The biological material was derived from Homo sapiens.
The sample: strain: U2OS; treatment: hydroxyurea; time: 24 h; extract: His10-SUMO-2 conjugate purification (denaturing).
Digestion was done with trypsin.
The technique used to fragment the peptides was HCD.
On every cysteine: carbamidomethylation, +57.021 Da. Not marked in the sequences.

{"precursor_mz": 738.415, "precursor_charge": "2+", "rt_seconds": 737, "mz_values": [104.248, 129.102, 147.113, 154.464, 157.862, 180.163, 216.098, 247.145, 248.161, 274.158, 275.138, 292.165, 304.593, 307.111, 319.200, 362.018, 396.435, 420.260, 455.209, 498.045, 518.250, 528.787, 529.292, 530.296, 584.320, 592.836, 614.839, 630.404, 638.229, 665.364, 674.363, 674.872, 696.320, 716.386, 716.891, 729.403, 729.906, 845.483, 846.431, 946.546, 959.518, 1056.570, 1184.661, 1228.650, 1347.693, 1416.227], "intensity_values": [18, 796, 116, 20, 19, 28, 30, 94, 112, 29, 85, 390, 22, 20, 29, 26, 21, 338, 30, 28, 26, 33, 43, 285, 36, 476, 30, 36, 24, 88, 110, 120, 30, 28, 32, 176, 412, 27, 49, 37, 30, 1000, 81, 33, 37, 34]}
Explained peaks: y_1 at 147.113 | y_2 at 248.161 | y_3 at 319.200 | y_5 at 530.296 | y_8 at 846.431 | y_9 at 959.518 | y_10 at 1056.570 | y_10(2+) at 528.787 | y_11 at 1184.661 | y_11(2+) at 592.836 | y_12(2+) at 674.363 | b_2 at 292.165 | b_3 at 420.260 | b_5 at 630.404 | b_7 at 845.483 | b_8 at 946.546 | b_11 at 1228.650 | b_11(2+) at 614.839 | b_12(2+) at 665.364 | y_1-H2O at 129.102 | y_11-NH3(2+) at 584.320 | b_2-H2O at 274.158 | b_2-NH3 at 275.138 | parent-H2O(2+) at 729.403 | parent-NH3(2+) at 729.906 | internal-NT at 216.098 | y_10(2+)+i at 529.292
Candidate: KYKPLNTTPNATK 99%
PTMs: none
Monoisotopic mass: 1474.8144 Da
Matched intensity: 88%
Source protein: Serine/threonine-protein phosphatase 1 regulatory subunit 10 (PPP1R10, Q96QC0)
Residues: 262-274
Taxon: Homo sapiens
Neutral mass: 1474.815 Da
Stretches of unproven order: N6-T7, P9-N10